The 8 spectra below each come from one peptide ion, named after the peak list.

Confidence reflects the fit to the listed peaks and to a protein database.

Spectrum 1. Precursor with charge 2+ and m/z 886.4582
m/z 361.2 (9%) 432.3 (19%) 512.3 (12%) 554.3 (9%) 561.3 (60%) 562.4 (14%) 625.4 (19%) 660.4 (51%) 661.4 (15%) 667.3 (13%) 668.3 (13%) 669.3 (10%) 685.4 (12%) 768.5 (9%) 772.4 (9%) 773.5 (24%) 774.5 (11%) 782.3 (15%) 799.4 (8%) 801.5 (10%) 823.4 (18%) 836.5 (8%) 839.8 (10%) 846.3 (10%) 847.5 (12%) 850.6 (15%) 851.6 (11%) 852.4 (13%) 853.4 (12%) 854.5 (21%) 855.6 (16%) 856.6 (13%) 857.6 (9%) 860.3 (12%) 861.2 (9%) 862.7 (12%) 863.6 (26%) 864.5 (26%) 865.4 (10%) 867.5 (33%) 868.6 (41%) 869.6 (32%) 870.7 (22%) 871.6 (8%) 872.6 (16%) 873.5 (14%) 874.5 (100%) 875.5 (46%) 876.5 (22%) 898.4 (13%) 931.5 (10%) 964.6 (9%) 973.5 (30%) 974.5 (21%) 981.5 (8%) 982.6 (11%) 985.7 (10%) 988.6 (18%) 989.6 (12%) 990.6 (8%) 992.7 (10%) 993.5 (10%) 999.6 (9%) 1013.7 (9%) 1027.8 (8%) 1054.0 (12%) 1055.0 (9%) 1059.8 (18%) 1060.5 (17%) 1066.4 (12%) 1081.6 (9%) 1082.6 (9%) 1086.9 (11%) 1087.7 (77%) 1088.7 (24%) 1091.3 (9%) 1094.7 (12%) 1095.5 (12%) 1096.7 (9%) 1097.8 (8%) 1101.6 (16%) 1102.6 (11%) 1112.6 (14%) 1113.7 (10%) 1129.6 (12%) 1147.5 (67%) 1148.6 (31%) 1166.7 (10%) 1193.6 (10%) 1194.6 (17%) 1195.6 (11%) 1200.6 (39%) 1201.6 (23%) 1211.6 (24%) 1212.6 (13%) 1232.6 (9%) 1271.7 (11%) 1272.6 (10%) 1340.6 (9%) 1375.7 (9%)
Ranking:
* GLTNDALNVTLVEAGER | very strong
Mass error: -5.3 ppm
Neutral mass: 1770.902 Da
Annotated peaks: 361.2 -> y3 | 432.3 -> y4 | 554.3 -> b6-H2O | 561.3 -> y5 | 562.4 -> y5 M+1 | 660.4 -> y6 | 661.4 -> y6 M+1 | 667.3 -> b7-H2O | 685.4 -> b7 | 773.5 -> y7 | 774.5 -> y7 M+1 | 799.4 -> b8 | 801.5 -> y15²⁺ | 874.5 -> y8 | 875.5 -> y8 M+1 | 898.4 -> b9 | 973.5 -> y9 | 974.5 -> y9 M+1 | 981.5 -> b10-H2O | 1087.7 -> y10 | 1088.7 -> y10 M+1 | 1095.5 -> b11-NH3 | 1096.7 -> b11-NH3 M+1 | 1112.6 -> b11 | 1113.7 -> b11 M+1 | 1200.6 -> y11 | 1201.6 -> y11 M+1 | 1211.6 -> b12 | 1212.6 -> b12 M+1 | 1271.7 -> y12 | 1272.6 -> y12 M+1

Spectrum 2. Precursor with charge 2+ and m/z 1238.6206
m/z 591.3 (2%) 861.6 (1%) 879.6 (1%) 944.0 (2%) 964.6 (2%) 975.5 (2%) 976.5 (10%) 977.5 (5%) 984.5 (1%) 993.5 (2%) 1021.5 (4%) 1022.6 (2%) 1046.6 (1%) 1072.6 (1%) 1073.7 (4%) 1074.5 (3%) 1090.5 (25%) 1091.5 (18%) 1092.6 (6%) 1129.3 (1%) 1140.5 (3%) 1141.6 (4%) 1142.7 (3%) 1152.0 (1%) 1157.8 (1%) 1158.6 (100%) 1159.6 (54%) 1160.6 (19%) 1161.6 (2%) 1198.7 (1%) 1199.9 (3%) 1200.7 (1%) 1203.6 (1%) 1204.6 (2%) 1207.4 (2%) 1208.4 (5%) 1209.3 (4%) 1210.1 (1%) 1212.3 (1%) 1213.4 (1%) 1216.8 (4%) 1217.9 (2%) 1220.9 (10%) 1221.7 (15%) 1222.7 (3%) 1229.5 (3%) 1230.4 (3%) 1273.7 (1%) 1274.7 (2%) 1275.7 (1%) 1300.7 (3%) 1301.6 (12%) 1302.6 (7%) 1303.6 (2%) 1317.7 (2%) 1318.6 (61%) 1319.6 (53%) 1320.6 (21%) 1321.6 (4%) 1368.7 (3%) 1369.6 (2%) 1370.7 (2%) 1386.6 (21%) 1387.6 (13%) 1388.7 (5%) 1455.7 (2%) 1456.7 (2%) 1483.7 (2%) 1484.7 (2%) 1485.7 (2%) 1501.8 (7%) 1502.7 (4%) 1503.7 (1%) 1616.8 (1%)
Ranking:
* RIETLFTNDLDHGPYISETVR | very strong
Mass error: -5.1 ppm
Neutral mass: 2475.227 Da
Annotated peaks: 591.3 -> y5 | 1021.5 -> y9 | 1022.6 -> y9 M+1 | 1073.7 -> b9-NH3 | 1074.5 -> b9-NH3 M+1 | 1090.5 -> b9 | 1091.5 -> b9 M+1 | 1140.5 -> y10-H2O | 1141.6 -> y10-NH3 | 1142.7 -> y10-NH3 M+1 | 1158.6 -> y10 | 1159.6 -> y10 M+1 | 1203.6 -> b10 | 1300.7 -> b11-H2O | 1301.6 -> b11-NH3 | 1302.6 -> b11-NH3 M+1 | 1318.6 -> b11 | 1319.6 -> b11 M+1 | 1368.7 -> y12-H2O | 1386.6 -> y12 | 1387.6 -> y12 M+1 | 1455.7 -> b12 | 1456.7 -> b12 M+1 | 1483.7 -> y13-H2O | 1501.8 -> y13 | 1502.7 -> y13 M+1

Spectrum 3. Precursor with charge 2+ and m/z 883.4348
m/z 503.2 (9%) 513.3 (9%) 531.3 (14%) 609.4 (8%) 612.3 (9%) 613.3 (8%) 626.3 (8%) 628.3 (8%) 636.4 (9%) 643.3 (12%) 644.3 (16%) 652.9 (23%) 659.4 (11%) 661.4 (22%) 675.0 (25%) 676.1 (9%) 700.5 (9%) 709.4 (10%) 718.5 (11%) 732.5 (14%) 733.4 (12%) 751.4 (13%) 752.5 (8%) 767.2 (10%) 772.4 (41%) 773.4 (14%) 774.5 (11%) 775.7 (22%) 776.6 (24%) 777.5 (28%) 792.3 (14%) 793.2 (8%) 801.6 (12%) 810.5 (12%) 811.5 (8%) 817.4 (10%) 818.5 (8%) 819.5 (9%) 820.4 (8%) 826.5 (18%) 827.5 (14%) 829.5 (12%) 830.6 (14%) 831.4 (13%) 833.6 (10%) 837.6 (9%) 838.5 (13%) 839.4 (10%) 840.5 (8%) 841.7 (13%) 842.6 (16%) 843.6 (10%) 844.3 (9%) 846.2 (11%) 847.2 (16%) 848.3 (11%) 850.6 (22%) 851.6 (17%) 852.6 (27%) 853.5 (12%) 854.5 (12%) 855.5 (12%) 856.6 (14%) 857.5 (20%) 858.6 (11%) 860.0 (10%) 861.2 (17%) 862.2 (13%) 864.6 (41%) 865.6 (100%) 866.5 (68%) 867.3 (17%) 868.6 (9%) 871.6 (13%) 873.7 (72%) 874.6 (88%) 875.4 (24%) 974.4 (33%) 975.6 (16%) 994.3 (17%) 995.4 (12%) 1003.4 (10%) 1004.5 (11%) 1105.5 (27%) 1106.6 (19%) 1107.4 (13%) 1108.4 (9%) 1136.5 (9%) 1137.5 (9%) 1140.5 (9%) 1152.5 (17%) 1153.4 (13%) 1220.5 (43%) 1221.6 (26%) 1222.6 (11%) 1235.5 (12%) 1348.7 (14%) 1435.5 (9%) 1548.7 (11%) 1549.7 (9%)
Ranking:
* NTSDKDMSDLQSLIAK | very strong
Mass error: -0.8 ppm
Neutral mass: 1764.855 Da
Annotated peaks: 513.3 -> y5-H2O | 531.3 -> y5 | 659.4 -> y6 | 772.4 -> y7 | 773.4 -> y7 M+1 | 792.3 -> b7 | 793.2 -> b7 M+1 | 826.5 -> y15²⁺ | 874.6 -> prec-H2O²⁺ | 974.4 -> y9 | 975.6 -> y9 M+1 | 994.3 -> b9 | 995.4 -> b9 M+1 | 1105.5 -> y10 | 1106.6 -> y10 M+1 | 1220.5 -> y11 | 1221.6 -> y11 M+1 | 1235.5 -> b11 | 1348.7 -> y12 | 1548.7 -> b14 | 1549.7 -> b14 M+1

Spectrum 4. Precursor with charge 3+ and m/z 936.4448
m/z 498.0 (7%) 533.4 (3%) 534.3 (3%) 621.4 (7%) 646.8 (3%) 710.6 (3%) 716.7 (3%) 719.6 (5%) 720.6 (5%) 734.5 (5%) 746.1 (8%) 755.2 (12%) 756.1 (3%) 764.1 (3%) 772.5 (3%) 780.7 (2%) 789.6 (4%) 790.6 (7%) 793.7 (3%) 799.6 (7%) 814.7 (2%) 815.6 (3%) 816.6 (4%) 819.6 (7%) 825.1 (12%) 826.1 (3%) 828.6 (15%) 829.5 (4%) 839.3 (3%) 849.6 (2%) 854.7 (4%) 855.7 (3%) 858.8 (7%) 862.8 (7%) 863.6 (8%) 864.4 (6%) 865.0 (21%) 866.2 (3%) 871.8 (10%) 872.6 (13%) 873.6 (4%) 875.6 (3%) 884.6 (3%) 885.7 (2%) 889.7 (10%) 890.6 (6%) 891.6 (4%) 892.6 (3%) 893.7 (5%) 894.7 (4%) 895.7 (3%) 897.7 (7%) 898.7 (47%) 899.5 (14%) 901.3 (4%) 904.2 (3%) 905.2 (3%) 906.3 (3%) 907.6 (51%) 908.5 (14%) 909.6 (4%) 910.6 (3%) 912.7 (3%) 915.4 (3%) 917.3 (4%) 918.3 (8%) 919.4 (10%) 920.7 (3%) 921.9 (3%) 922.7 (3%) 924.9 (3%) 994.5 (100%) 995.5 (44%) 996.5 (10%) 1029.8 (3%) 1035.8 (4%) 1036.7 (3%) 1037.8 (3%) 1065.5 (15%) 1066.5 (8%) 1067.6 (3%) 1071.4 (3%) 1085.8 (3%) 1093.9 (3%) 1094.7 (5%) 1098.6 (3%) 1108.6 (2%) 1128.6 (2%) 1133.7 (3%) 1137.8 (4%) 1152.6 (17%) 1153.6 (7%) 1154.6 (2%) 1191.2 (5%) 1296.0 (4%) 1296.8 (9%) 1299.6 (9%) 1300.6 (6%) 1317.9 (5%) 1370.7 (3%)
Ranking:
* SEPIDANYHAPEIAFSAPYLSEMVR | very strong
Mass error: -5.2 ppm
Neutral mass: 2806.313 Da
Annotated peaks: 621.4 -> y5 | 755.2 -> b14²⁺ | 828.6 -> b15²⁺ | 871.8 -> b16²⁺ | 898.7 -> b17-H2O²⁺ | 907.6 -> b17²⁺ or y24³⁺ | 994.5 -> y8 | 995.5 -> y8 M+1 | 1065.5 -> y9 | 1066.5 -> y9 M+1 | 1152.6 -> y10 | 1153.6 -> y10 M+1 | 1299.6 -> y11 | 1300.6 -> y11 M+1 | 1370.7 -> y12

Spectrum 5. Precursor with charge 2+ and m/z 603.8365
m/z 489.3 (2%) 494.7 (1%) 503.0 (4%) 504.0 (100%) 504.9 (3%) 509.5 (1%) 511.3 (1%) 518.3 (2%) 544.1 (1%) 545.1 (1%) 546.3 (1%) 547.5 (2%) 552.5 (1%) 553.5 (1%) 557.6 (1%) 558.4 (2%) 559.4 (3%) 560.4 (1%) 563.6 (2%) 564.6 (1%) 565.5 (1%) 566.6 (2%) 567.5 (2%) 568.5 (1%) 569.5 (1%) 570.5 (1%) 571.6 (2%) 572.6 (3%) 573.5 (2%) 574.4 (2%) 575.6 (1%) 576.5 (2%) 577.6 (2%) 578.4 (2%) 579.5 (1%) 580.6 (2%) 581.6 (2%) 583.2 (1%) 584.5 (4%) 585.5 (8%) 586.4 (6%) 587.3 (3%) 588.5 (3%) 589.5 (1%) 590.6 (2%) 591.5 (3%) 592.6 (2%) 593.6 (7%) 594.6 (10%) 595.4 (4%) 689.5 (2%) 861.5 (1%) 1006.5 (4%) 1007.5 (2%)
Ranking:
* LSPGYTVTIGAK | strong
Mass error: -5.9 ppm
Neutral mass: 1205.658 Da
Annotated peaks: 504.0 -> y10²⁺ | 547.5 -> y11²⁺ | 594.6 -> prec-H2O²⁺ | 689.5 -> y7 | 1006.5 -> y10 | 1007.5 -> y10 M+1

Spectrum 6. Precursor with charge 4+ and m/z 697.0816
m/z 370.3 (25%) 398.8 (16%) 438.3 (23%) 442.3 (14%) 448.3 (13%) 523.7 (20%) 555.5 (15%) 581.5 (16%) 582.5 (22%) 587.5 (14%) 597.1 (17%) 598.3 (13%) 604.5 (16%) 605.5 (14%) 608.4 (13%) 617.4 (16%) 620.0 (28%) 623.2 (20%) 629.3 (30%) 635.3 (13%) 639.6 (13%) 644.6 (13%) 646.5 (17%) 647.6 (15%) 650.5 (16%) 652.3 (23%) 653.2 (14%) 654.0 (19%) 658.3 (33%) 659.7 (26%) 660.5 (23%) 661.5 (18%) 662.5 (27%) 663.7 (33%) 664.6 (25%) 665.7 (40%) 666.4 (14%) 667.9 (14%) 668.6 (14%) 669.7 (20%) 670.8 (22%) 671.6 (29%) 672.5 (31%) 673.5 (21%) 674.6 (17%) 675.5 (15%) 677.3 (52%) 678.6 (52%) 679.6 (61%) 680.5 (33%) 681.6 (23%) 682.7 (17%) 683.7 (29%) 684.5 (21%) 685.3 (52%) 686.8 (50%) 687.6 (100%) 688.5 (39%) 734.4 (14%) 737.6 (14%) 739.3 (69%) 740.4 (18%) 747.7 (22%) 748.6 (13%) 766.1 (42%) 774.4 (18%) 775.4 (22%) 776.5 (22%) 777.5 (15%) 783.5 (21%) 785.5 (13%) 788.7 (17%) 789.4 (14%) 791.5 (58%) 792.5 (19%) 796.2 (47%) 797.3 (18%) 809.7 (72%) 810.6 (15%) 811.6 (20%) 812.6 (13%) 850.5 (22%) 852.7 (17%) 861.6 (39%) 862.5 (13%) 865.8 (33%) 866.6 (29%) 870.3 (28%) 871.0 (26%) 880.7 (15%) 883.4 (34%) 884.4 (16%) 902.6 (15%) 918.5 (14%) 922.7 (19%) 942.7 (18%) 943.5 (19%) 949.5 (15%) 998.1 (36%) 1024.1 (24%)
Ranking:
* LHLIANEPGTYDGISASYSGPGFSGM(ox)K | strong
Mass error: -3.3 ppm
Neutral mass: 2784.297 Da
Annotated peaks: 438.3 -> y4 | 646.5 -> y13²⁺ | 662.5 -> b6 | 739.3 -> y7 | 740.4 -> y7 M+1 | 791.5 -> b7 or b15²⁺ | 796.2 -> y8 | 797.3 -> y8 M+1 | 883.4 -> y9 | 884.4 -> y9 M+1 | 949.5 -> y19²⁺ | 998.1 -> y20²⁺ | 1024.1 -> b20²⁺

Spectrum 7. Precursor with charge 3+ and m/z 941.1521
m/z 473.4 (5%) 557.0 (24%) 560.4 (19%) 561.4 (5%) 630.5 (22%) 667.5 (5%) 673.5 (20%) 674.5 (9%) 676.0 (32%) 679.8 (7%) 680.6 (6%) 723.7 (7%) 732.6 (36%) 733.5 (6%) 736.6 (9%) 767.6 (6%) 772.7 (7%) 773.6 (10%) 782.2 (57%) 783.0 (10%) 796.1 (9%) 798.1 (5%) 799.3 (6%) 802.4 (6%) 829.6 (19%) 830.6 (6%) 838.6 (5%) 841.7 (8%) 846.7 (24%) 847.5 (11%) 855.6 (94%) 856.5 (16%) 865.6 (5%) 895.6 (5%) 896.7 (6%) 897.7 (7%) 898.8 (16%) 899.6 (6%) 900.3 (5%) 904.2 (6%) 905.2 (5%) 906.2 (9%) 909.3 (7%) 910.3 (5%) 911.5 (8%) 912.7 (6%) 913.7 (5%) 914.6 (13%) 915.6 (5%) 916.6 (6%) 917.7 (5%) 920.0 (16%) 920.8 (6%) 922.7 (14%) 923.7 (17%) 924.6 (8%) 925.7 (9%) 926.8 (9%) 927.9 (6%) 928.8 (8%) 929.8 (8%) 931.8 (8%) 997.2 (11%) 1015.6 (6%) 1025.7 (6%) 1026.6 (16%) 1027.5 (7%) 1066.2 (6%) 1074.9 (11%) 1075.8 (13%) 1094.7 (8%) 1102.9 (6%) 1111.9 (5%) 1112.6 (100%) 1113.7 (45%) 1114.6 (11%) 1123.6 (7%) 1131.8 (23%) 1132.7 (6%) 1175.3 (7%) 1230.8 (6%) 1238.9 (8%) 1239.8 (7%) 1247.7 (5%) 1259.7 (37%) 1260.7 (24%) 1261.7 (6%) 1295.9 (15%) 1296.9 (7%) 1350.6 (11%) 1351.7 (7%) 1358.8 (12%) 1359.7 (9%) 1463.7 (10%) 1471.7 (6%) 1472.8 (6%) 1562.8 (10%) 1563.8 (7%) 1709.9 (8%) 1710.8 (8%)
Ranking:
* DDVRPLNTDPNILVM(ox)PADGVISQLGR | very strong
Mass error: -3.4 ppm
Neutral mass: 2820.434 Da
Annotated peaks: 473.4 -> y4 | 557.0 -> y11²⁺ | 560.4 -> y5 | 561.4 -> y5 M+1 | 630.5 -> y12²⁺ | 673.5 -> y6 | 674.5 -> y6 M+1 | 676.0 -> b12²⁺ | 732.6 -> b13²⁺ | 736.6 -> y14²⁺ | 782.2 -> b14²⁺ | 829.6 -> y8 | 830.6 -> y8 M+1 | 846.7 -> b15-H2O²⁺ | 855.6 -> b15²⁺ | 898.8 -> y17²⁺ | 904.2 -> b16²⁺ | 911.5 -> b8 | 997.2 -> b18²⁺ | 1015.6 -> y10 | 1025.7 -> b19²⁺ | 1026.6 -> b9 | 1027.5 -> b9 M+1 | 1094.7 -> y11-H2O | 1112.6 -> y11 | 1113.7 -> y11 M+1 | 1123.6 -> b10 | 1131.8 -> b21²⁺ | 1175.3 -> b22²⁺ | 1259.7 -> y12 | 1260.7 -> y12 M+1 | 1295.9 -> b24²⁺ | 1350.6 -> b12 | 1351.7 -> b12 M+1 | 1358.8 -> y13 | 1359.7 -> y13 M+1 | 1463.7 -> b13 | 1562.8 -> b14 | 1563.8 -> b14 M+1 | 1709.9 -> b15 | 1710.8 -> b15 M+1

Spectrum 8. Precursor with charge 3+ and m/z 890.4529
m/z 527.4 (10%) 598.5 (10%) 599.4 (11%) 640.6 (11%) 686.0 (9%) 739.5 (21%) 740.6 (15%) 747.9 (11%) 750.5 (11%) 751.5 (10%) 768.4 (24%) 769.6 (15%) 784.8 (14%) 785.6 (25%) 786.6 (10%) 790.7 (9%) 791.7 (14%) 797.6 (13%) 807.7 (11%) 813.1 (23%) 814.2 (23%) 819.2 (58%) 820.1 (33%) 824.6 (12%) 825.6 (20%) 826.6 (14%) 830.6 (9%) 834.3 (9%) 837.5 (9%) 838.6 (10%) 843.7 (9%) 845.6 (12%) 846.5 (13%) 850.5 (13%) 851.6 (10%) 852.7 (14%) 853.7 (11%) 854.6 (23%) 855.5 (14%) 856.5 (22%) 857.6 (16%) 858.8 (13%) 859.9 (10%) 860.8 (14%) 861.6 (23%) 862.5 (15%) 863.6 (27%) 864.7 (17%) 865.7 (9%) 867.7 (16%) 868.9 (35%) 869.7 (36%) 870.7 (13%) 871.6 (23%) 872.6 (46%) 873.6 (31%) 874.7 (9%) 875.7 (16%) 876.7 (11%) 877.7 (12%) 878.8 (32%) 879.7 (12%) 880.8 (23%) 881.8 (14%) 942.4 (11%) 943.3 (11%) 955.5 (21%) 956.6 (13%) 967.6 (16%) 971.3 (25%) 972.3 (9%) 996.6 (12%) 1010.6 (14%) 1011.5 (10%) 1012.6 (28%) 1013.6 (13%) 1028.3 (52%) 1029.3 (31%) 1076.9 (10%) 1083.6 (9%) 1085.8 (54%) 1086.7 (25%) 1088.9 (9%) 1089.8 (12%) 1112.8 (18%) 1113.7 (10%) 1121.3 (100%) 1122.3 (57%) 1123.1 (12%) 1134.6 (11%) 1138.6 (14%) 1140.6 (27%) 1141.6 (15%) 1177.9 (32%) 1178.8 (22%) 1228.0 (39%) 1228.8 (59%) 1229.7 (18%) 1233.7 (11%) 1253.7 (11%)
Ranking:
* TLTIADNGVGM(ox)NRDEVIDHLGTIAK | very strong
Mass error: -4.6 ppm
Neutral mass: 2668.337 Da
Annotated peaks: 739.5 -> y7 | 819.2 -> y23³⁺ | 854.6 -> y8 | 855.5 -> y8 M+1 | 942.4 -> b10 or y17²⁺ | 967.6 -> y9 | 971.3 -> y18²⁺ | 1028.3 -> y19²⁺ | 1085.8 -> y20²⁺ | 1121.3 -> y21²⁺ | 1177.9 -> y22²⁺ | 1228.0 -> y23²⁺

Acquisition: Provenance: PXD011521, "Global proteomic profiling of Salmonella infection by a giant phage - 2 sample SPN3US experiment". Cleaved with trypsin. The instrument used was LTQ Orbitrap Velos. Expect fragment mass errors of up to 0.5 m/z.